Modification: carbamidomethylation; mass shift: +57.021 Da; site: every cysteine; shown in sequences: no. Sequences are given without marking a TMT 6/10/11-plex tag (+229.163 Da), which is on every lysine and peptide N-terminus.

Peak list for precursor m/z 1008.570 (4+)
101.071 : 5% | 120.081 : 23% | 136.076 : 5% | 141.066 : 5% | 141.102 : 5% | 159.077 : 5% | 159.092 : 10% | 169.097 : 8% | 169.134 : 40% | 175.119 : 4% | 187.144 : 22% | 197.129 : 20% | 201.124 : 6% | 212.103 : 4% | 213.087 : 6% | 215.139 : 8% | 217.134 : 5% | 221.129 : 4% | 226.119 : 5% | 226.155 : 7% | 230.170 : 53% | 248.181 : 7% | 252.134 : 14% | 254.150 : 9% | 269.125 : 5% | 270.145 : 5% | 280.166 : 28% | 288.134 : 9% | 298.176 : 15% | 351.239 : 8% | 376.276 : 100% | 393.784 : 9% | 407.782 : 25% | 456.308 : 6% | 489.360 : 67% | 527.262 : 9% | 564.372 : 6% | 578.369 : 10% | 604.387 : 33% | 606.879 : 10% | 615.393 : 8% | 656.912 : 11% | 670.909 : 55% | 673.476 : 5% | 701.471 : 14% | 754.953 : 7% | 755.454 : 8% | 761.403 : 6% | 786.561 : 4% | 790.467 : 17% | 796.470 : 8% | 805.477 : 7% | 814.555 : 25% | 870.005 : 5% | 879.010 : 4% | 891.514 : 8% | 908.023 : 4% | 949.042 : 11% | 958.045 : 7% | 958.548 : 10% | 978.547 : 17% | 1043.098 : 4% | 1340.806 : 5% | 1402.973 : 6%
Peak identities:
376.276,y1 +K
489.360,y2 +L
604.387,y3 +D
790.467,y4 +W
891.514,y5 +T
978.547,y6 +S
701.471,b2 +NK
351.239,b2++
814.555,b3 +L
407.782,b3++
456.308,b4++ +P
578.369,b6++ +PF
606.879,b7++ +G
1340.806,b8 +Q
670.909,b8++
754.953,b10++ +PA
805.477,b11++ +T
879.010,b12++ +F
958.045,b14++ +GT
1043.098,b16++ +IG
796.470,b11-H2O++
870.005,b12-H2O++
949.042,b14-H2O++
673.476,a2
786.561,a3
141.066,internal GT-H2O
141.102,internal PA-CO
159.077,internal GT
169.097,internal PA
169.134,internal PV-CO
187.144,internal TI-CO
197.129,internal PV
201.124,internal VT
213.087,internal DP
215.139,internal TI
226.119,internal QP
252.134,internal PAT-H2O
270.145,internal PAT
280.166,internal PVT-H2O
288.134,internal TW
298.176,internal PVT
527.262,internal PPFGQ
101.071,immonium Q
120.081,immonium F
159.092,immonium W
230.170,tag ion
755.454,b10++ 13C
958.548,b14++ 13C
Interpretation: NKLPPFGQPATFGTIGAGTITDPVTLSTWDLK - confident, 99%
Molecular formula: C178[13C]12H299N40[15N]3O52 | Explained intensity: 89% | Backbone bonds with an ion: 17 of 31 | Termini: one end was not made by the enzyme

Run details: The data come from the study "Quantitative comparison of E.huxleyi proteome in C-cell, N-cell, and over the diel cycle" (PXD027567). Origin (species): Emiliania huxleyi. Cleavage enzyme: trypsin. The peptide ions were fragmented by HCD; the mass spectrometer was Q Exactive HF.